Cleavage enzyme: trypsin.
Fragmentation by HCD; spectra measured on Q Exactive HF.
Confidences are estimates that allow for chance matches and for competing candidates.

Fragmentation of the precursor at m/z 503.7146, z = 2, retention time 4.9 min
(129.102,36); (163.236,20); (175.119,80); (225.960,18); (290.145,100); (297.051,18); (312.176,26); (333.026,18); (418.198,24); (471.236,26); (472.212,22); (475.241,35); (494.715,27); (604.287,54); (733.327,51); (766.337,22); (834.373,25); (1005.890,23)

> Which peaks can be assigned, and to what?
175.119  y1
312.176  y2
475.241  y3
494.715  parent-H2O++
604.287  y4
733.327  y5
834.373  y6

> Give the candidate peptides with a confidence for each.
1) GDTEEYHR, 99%

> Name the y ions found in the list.
y1, y2, y3, y4, y5 and y6.

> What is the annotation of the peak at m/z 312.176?
The peak at m/z 312.176 belongs to y2, i.e. the last 2 residues (HR), charge 1+.

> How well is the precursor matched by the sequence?
The m/z should be 503.7149 in theory, so the error is -0.5 ppm.